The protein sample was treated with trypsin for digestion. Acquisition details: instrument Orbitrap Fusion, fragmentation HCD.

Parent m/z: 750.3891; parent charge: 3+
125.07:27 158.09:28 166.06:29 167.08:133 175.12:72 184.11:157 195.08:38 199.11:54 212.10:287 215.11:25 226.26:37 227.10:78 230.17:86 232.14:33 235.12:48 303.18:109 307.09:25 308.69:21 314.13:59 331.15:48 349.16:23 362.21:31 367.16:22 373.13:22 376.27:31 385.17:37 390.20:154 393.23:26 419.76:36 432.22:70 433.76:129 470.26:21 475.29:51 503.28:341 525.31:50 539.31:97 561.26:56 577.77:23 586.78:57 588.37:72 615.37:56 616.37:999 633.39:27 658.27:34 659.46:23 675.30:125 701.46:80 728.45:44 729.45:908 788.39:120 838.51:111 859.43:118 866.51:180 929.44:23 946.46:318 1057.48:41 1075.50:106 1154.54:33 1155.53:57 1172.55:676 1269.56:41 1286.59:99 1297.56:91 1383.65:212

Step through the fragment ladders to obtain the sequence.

The precursor ion at m/z 750.3891 carries charge 3+, so its neutral mass is 2248.145 Da.

From a start of water plus a proton (19.018), the y ions read from the C-terminal end:
y1 175.12: +156.10 = R
y2 232.14: +57.02 = G
y3 303.18: +71.04 = A
y4 432.22: +129.04 = E
y5 561.26: +129.04 = E
y6 675.30: +114.04 = N
y7 788.39: +113.09 = L/I
y8 859.43: +71.04 = A
y9 946.46: +87.03 = S
y10 1075.50: +129.04 = E
y11 1172.55: +97.05 = P
y12 1286.59: +114.04 = N
y13 1383.65: +97.06 = P
Gap between the last y ion and the whole peptide (MH+): 865.50 = residues not identified by this step

The b ions, taken from the N-terminus, build up from a proton (1.007):
b1 390.20: +389.19 = C(+57.02) with the terminal +229.16
b2 503.28: +113.08 = L/I
b3 616.37: +113.09 = L/I
b4 729.45: +113.08 = L/I
b5 866.51: +137.06 = H

The matching peptide is [TMT6plex]-C[Carbamidomethyl]LLIHPNPESALNEEAGR; 2248.147 Da is its calculated mass. Note that the steps do not separate L from I.

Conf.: 0.99
Explained peaks:
b3	616.37
b4	729.45
y11	1172.55
b2	503.28
y9	946.46
internal-PN	212.10
y13	1383.65
b5	866.51
internal-PN-CO	184.11
b1	390.20
b5²⁺	433.76
y6	675.30
y7	788.39
y8	859.43
a5	838.51
y3	303.18
y10	1075.50
y12	1286.59
b7²⁺	539.31
tag ion	230.17
a4	701.46
internal-PE	227.10
a3	588.37
y1	175.12
y4	432.22
internal-PES	314.13
y11²⁺	586.78
y11-NH3	1155.53
y5	561.26
internal-PE-CO	199.11
a2	475.29
internal-HP	235.12
y12-NH3	1269.56
y10-H2O	1057.48
internal-PESA	385.17
y6-NH3	658.27
y2	232.14
y11-H2O	1154.54
a1	362.21
y1-NH3	158.09
y2-NH3	215.11
internal-HPN	349.16
y11-H2O²⁺	577.77
y9-NH3	929.44
internal-NEE	373.13